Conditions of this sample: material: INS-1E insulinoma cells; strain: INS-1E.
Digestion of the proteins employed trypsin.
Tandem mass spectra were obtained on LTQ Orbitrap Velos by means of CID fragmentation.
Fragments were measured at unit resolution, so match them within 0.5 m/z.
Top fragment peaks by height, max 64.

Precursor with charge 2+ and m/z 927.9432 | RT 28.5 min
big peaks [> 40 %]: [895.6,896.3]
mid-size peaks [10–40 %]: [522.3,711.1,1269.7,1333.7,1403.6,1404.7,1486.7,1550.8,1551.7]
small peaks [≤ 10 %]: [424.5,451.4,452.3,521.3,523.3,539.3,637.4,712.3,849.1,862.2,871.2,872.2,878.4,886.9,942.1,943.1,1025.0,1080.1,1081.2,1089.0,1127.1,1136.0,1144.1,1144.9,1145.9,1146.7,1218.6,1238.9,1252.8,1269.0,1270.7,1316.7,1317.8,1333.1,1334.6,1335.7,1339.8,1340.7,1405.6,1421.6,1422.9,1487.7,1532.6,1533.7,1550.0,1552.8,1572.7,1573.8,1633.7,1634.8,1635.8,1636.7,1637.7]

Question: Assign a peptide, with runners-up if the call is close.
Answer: (+304.21)-FSGDC(+57.02)AM(+15.99)EDAK(+304.21) 99%

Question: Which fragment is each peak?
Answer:
a1 424.5
y1 451.4
b1 452.3
b2-H2O 521.3
y2 522.3
y2 13C 523.3
b2 539.3
y3 637.4
b4 711.1
b4 13C 712.3
b5 871.2
b5 13C 872.2
y5-NH3 896.3
b8 1218.6
b9 1333.7
b9 13C 1334.6
y10 1403.6

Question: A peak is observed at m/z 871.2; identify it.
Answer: Ion: b5. m/z: 871.2. Corresponds to the first 5 residues (FSGDC), charge 1+.